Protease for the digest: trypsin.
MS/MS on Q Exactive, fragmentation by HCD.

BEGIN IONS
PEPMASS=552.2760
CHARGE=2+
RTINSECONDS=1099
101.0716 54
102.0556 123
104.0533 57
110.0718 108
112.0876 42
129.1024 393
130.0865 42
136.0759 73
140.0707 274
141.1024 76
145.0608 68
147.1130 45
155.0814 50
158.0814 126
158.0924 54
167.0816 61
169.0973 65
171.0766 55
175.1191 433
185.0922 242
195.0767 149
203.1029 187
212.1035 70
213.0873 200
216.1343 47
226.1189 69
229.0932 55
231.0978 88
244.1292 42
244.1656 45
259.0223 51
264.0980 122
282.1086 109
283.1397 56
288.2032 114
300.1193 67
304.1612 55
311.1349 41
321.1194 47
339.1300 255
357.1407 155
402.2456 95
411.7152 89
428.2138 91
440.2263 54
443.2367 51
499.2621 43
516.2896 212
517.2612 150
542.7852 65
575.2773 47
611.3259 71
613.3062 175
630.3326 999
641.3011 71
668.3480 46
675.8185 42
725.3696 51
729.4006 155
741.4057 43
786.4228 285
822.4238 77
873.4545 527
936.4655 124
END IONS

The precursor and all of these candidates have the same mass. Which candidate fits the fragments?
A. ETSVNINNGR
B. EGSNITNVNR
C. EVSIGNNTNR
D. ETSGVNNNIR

Choice D (ETSGVNNNIR).

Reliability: 99%
Peak identities: a1 at 102.0556, imm. R-NH3 at 112.0876, internal SG at 145.0608, y1-NH3 at 158.0924, y1 at 175.1191, a2 at 203.1029, b2-H2O at 213.0873, internal SGV-H2O at 226.1189, internal NN at 229.0932, b2 at 231.0978, internal SGV at 244.1292, y2 at 288.2032, b3-H2O at 300.1193, b4-H2O at 357.1407, y3 at 402.2456, y4-NH3 at 499.2621, y4 at 516.2896, y5-NH3 at 613.3062, y5 at 630.3326, y6 at 729.4006, y7 at 786.4228, y8 at 873.4545